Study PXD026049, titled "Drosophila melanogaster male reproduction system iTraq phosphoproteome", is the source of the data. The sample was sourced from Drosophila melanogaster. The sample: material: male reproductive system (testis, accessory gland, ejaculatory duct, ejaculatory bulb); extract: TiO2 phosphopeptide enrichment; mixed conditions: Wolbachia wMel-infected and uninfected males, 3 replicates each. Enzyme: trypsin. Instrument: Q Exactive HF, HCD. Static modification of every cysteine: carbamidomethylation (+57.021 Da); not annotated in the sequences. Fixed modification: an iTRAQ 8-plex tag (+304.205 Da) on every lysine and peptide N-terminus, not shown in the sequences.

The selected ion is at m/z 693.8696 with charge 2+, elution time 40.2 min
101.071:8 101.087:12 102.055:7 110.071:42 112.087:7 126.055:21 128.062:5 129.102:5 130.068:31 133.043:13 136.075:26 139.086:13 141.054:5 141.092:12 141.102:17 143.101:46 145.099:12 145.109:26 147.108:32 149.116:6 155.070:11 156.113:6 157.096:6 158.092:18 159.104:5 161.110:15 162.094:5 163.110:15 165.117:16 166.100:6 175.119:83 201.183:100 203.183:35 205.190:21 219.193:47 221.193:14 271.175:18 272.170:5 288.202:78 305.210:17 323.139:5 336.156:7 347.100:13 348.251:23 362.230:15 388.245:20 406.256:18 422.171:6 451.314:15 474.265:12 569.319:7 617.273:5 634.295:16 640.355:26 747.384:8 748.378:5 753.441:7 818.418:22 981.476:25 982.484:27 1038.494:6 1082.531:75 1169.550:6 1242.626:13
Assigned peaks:
y1 +R	175.119
y2 +I	288.202
y4 +GE	474.265
y5 +C	634.295
y6 +I	747.384
y7 +A	818.418
y8 +Y	981.476
b1 +T	406.256
b2 +Y	569.319
b3 +A	640.355
b4 +I	753.441
y1-NH3	158.092
y2-NH3	271.175
y5-NH3	617.273
int CGE	347.100
E immonium	102.055
R-NH3 immonium	112.087
C(cam) immonium	133.043
Y immonium	136.075
tag ion	305.210
y8 isotope	982.484
Shortlist: {"TYAICGEIR": "firm"}
PTMs: only the fixed ones | Elemental formula: C53[13C]7H99N16[15N]O18S | Calculated monoisotopic mass: 1385.7280 Da | Explained intensity: 36% | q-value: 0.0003 | Neutral mass: 1385.725 Da | Order not fixed by the main ion series: G6-E7